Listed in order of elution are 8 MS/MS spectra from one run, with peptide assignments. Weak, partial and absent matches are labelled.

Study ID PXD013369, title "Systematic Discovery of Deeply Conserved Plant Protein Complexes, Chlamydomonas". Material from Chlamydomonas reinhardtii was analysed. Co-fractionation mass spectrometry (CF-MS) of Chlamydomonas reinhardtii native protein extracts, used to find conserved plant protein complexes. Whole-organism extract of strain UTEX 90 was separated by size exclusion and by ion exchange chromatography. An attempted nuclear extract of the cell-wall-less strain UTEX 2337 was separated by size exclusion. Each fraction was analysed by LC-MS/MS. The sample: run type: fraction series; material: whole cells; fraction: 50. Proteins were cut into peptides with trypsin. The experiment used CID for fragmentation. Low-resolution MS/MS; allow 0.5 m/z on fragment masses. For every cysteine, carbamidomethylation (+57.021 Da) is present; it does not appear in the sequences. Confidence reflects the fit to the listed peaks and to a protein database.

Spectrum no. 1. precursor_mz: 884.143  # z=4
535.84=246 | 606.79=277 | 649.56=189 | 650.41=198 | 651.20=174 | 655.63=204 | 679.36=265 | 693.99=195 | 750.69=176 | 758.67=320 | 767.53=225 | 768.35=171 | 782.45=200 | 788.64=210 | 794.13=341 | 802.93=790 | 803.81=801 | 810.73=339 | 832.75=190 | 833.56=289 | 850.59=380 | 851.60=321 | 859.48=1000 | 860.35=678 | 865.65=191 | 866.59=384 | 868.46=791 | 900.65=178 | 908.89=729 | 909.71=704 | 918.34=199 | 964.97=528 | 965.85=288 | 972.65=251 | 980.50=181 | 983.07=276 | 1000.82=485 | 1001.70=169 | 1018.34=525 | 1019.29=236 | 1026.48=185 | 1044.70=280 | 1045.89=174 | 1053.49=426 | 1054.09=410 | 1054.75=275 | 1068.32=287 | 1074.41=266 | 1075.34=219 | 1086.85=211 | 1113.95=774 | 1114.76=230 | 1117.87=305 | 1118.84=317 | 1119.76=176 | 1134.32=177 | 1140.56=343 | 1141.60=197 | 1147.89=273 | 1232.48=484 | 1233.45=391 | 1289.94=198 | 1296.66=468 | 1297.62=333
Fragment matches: {"1026.48": "y8", "1140.56": "y9 +N", "1296.66": "y11 +GV", "964.97": "y17++", "1000.82": "y18++ +A", "1117.87": "y20++ +SF", "1232.48": "y23++ +GGD", "1289.94": "y24++ +D", "650.41": "b14++", "693.99": "b15++ +S", "767.53": "b16++ +F", "859.48": "b18++ +AI", "908.89": "b19++ +V", "1018.34": "b21++ +FA", "1053.49": "b22++ +A", "1118.84": "b23++ +M", "1147.89": "b24++ +G", "535.84": "b11++ or b17+++", "802.93": "b17++ or y22+++", "1141.60": "y9 isotope", "1297.62": "y11 isotope"}
Candidate sequences:
1. HGHAGGHGDEDGGDSFAIVFAAMGVNM[Oxidation]ETAHFFK via the M+1 peak [highly likely]
2. HGHAGGHGDEDGGDSFAIVFAAMGVN[Deamidated]M[Oxidation]ETAHFFK [less likely]
Deamidation and a 13C precursor both add about 1 Da.
Molecular formula: C154H218N44O49S2
Theoretical neutral mass: 3531.5361 Da
Bonds covered: 14 of 33
Residues whose order the peaks leave open: H1-E10, G12-D14, F20-A21, M27-K34

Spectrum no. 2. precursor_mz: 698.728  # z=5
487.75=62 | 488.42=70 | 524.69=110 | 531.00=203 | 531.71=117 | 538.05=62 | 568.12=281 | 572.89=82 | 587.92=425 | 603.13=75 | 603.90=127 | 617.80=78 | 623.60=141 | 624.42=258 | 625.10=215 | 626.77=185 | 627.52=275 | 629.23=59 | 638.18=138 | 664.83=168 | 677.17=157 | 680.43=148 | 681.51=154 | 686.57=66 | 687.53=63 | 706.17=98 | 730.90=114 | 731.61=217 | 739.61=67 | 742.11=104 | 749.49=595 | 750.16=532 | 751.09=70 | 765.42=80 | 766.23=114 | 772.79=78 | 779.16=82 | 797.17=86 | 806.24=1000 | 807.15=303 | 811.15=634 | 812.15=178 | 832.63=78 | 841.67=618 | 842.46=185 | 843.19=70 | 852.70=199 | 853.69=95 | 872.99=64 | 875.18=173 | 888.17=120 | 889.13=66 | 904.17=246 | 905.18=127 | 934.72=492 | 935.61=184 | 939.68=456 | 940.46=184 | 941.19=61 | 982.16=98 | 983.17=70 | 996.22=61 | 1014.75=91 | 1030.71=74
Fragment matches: {"531.00": "y4", "875.18": "y7 +DND", "841.67": "y15++", "934.72": "y16++ +W", "587.92": "b5", "730.90": "b13++", "811.15": "b14++ +C", "939.68": "b16++ +WA", "742.11": "y6-H2O"}
Candidate sequences:
1. LIHHSDEEVLTDACWALSYLSDGDNDRIDK via the M+2 peak [highly likely]
2. LIHHSDEEVLTDACWALSYLSDGDN[Deamidated]DRIDK via the M+1 peak [less likely]
Deamidation and a 13C precursor both add about 1 Da.
Molecular formula: C149H227N41O54S
Theoretical neutral mass: 3486.5998 Da
Bonds covered: 7 of 29
Residues whose order the peaks leave open: L1-S5, D6-A13, L17-G23, D24-D26, R27-K30

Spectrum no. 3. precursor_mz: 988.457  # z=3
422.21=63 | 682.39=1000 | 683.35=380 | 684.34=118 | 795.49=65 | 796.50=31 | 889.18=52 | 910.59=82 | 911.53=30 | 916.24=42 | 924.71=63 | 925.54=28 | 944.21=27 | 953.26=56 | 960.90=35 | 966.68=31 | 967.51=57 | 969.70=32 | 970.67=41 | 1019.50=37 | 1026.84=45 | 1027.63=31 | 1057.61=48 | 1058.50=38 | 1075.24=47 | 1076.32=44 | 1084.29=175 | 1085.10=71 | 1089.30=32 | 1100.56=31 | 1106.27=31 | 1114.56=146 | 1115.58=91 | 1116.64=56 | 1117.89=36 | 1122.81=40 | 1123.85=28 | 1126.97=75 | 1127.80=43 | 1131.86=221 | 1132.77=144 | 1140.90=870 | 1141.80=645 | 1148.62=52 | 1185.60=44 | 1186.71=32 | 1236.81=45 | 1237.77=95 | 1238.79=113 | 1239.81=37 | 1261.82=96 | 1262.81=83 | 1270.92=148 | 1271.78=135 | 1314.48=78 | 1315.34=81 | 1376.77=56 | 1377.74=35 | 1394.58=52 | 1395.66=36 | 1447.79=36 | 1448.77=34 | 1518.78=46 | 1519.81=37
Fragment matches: {"422.21": "y3 +SCR", "682.39": "y5 +PY", "795.49": "y6 +L", "910.59": "y7 +D", "1057.61": "y8 +M[Oxidation]", "1114.56": "y9 +G", "1185.60": "y10 +A", "1148.62": "b10", "1261.82": "b11 +L", "1376.77": "b12 +D", "1447.79": "b13 +A", "1518.78": "b14 +A", "889.18": "b16++ +EE", "924.71": "b17++ +A", "953.26": "b18++ +G", "1026.84": "b19++ +M[Oxidation]", "1084.29": "b20++ +D", "1140.90": "b21++ +L", "1270.92": "b23++ +PY", "1131.86": "b21-H2O++", "683.35": "y5 isotope", "796.50": "y6 isotope", "911.53": "y7 isotope", "1058.50": "y8 isotope", "1115.58": "y9 isotope", "1186.71": "y10 isotope", "1262.81": "b11 isotope", "1377.74": "b12 isotope", "1448.77": "b13 isotope", "1519.81": "b14 isotope"}
Candidate sequences:
1. TIDVEADKYLLDAAEEAGM[Oxidation]DLPYSCR via the M+2 peak [almost certain]
Molecular formula: C126H197N31O47S2
Theoretical neutral mass: 2960.3420 Da
Bonds covered: 12 of 25
Residues whose order the peaks leave open: T1-L10, P22-Y23, S24-R26

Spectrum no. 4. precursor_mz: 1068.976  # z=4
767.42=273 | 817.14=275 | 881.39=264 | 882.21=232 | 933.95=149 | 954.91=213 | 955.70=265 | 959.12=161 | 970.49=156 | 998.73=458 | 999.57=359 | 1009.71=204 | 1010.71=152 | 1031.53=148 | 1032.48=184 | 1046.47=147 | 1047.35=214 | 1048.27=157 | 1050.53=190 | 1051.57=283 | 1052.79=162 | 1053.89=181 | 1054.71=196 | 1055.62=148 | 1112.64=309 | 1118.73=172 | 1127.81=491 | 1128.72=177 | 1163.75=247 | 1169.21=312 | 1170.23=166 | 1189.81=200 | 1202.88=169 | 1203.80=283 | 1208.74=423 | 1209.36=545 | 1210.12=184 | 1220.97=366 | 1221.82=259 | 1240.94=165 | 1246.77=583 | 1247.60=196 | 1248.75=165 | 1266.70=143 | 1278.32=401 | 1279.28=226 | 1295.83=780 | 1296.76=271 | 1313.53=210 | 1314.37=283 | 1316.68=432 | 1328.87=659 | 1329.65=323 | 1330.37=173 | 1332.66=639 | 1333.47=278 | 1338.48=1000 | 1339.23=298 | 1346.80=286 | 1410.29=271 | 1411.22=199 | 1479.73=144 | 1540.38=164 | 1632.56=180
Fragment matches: {"817.14": "y13++", "998.73": "y16++ +SFE", "1127.81": "y18++ +EE", "1220.97": "y19++ +W", "1278.32": "y20++ +D", "1410.29": "y22++ +YT", "1032.48": "y24+++ +KF", "1189.81": "y28+++", "1208.74": "y29+++ +G", "1009.71": "b16++", "1266.70": "y10-NH3", "1328.87": "y21++ or b32+++", "1632.56": "b26++ or y13"}
Candidate sequences:
1. MQQFLGNNEDKFYTDWEESFESFDQM[Oxidation]NLHENLLR via the M+2 peak [more likely than not]

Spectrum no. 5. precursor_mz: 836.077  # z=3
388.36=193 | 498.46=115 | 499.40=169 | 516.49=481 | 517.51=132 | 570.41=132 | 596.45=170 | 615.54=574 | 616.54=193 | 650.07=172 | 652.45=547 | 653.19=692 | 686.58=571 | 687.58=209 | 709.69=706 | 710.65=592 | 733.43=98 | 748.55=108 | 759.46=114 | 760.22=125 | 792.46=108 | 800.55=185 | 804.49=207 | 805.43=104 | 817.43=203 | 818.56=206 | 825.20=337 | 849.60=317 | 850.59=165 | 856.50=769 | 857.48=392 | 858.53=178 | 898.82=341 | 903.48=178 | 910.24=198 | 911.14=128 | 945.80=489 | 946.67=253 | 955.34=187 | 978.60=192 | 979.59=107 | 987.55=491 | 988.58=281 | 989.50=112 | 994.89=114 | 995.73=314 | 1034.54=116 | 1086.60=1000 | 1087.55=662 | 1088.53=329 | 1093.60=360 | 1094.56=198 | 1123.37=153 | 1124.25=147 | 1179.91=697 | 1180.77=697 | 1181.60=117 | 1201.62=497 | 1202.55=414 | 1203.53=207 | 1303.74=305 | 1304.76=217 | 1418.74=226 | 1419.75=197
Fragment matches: {"388.36": "y3 +QLK", "516.49": "y4 +Q", "615.54": "y5 +V", "686.58": "y6 +A", "849.60": "y7 +Y", "978.60": "y8 +E", "1093.60": "y9 +D", "1303.74": "y11 +PI", "652.45": "y11++", "1418.74": "y12 +D", "759.46": "y13++ +V", "825.20": "y14++ +M", "898.82": "y15++ +F", "955.34": "y16++ +L", "596.45": "b5", "856.50": "b7 +LF", "987.55": "b8 +M", "1086.60": "b9 +V", "1201.62": "b10 +D", "650.07": "b11++ +P", "910.24": "b15++", "945.80": "b16++ +A", "1123.37": "b19++ +VQQ", "1179.91": "b20++ +L", "498.46": "y4-H2O", "499.40": "y4-NH3", "517.51": "y4 isotope", "616.54": "y5 isotope", "687.58": "y6 isotope", "850.59": "y7 isotope", "857.48": "b7 isotope", "979.59": "y8 isotope", "988.58": "b8 isotope", "1087.55": "b9 isotope", "1094.56": "y9 isotope", "1202.55": "b10 isotope", "1304.76": "y11 isotope", "1419.75": "y12 isotope"}
Candidate sequences:
1. M[Oxidation]GYEVLFMVDPIDEYAVQQLK via the M+2 peak [almost certain]
Molecular formula: C114H174N24O35S2
Theoretical neutral mass: 2503.2015 Da
Bonds covered: 16 of 20
Residues whose order the peaks leave open: M1-V5

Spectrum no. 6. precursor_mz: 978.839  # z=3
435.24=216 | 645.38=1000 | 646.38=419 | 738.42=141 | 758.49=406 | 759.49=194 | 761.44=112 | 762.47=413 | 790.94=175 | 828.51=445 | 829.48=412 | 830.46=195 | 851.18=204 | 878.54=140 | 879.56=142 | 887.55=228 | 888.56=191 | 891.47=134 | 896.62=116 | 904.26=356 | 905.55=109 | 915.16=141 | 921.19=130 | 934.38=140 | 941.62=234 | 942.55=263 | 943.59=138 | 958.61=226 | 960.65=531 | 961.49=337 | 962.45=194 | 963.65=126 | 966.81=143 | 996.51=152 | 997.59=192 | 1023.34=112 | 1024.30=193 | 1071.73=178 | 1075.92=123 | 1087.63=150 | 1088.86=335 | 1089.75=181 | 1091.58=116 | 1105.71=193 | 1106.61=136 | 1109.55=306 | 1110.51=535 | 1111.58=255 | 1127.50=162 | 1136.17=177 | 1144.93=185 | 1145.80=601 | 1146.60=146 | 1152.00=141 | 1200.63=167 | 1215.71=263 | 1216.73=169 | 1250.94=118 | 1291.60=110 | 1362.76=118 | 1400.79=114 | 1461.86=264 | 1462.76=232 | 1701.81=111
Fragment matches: {"435.24": "y3 +PYR", "645.38": "y5 +PL", "758.49": "y6 +L", "887.55": "y7 +E", "958.61": "y8 +A", "1087.63": "y9 +E", "1215.71": "y11 +GA", "1152.00": "y22++", "891.47": "b8", "1105.71": "b10 +LT", "1291.60": "b12 +GE", "1362.76": "b13 +A", "1461.86": "b14 +V", "1024.30": "b21++", "1088.86": "b22++ +E", "851.18": "b17-H2O++", "879.56": "b18-H2O++", "1136.17": "b23-H2O++", "915.16": "y18++ or b19-H2O++", "646.38": "y5 isotope", "759.49": "y6 isotope", "1106.61": "b10 isotope", "1216.73": "y11 isotope", "1462.76": "b14 isotope"}
Candidate sequences:
1. SLVAEMM[Oxidation]ILTGEAVGTVGAEAELPLPYR via the M+1 peak [more likely than not]
2. SLVAEM[Oxidation]MILTGEAVGTVGAEAELPLPYR via the M+1 peak [less likely]
Same sequence; the site is what is uncertain.

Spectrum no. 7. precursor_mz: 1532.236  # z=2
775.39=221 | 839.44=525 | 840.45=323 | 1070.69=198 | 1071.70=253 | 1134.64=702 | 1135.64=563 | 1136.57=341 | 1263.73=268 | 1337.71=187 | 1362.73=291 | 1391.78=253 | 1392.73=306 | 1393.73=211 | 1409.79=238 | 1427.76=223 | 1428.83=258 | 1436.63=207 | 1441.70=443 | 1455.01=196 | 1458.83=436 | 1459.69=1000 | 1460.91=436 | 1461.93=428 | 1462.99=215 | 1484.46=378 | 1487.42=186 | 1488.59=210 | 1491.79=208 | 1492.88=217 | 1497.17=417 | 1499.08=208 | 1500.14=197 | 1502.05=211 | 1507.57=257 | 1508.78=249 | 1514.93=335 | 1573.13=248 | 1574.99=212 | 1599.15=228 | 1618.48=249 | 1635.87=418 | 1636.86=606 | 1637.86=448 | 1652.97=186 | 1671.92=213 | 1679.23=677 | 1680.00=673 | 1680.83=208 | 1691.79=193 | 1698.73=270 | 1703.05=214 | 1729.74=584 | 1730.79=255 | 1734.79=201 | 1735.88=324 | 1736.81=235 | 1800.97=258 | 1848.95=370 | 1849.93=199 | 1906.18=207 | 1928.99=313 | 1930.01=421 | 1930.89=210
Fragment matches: {"839.44": "y6", "1134.64": "y9 +PVV", "1263.73": "y10 +E", "1392.73": "y11 +Q[Deamidated]", "1636.86": "y13 +LM", "1735.88": "y14 +V", "1848.95": "y15 +L", "1427.76": "b13", "1671.92": "b15 +LM", "1800.97": "b16 +Q[Deamidated]", "1930.01": "b17 +E", "1409.79": "b13-H2O", "840.45": "y6 isotope", "1135.64": "y9 isotope", "1393.73": "y11 isotope", "1637.86": "y13 isotope", "1736.81": "y14 isotope", "1849.93": "y15 isotope", "1930.89": "b17 isotope"}
Candidate sequences:
1. TLCEDGDPLDVLVLMQ[Deamidated]EPVVPM[Oxidation]CFLR [more likely than not]
2. TLCEDGDPLDVLVLMQEPVVPM[Oxidation]CFLR via the M+1 peak [less likely]
Deamidation and a 13C precursor both add about 1 Da.

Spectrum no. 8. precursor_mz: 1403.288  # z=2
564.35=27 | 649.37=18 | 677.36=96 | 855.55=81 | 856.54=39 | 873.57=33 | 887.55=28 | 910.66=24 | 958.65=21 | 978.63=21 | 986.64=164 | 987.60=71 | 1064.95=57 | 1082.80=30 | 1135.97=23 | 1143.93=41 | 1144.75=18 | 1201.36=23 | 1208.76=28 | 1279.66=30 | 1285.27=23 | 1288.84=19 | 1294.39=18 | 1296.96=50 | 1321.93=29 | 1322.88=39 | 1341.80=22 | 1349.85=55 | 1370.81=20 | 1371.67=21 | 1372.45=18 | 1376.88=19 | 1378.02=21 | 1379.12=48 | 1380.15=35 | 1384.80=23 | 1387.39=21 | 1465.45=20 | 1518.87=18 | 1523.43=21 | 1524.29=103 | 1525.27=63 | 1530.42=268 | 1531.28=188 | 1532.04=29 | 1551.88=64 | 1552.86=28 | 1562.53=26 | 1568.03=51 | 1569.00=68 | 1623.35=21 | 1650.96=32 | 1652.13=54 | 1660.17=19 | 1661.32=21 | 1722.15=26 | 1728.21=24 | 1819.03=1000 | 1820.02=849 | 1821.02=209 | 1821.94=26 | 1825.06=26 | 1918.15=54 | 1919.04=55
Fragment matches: {"978.63": "y8", "1208.76": "y10 +MV", "1321.93": "y11 +L", "1551.88": "y13 +TE", "1650.96": "y14 +V", "1819.03": "y16 +PA", "1918.15": "y17 +V", "1296.96": "y23++", "677.36": "b6", "887.55": "b8 +PL", "986.64": "b9 +V", "649.37": "a6", "958.65": "a9", "1569.00": "a15", "987.60": "b9 isotope", "1552.86": "y13 isotope", "1820.02": "y16 isotope", "1919.04": "y17 isotope"}
Candidate sequences:
1. IVYLGMPLVPAVTELMVAELLYLEK via the M+1 peak [highly likely]
Molecular formula: C133H218N26O35S2
Theoretical neutral mass: 2803.5519 Da
Bonds covered: 9 of 24
Residues whose order the peaks leave open: I1-V2, Y3-M6, P7-L8, P10-A11, T13-E14, M16-V17, A18-K25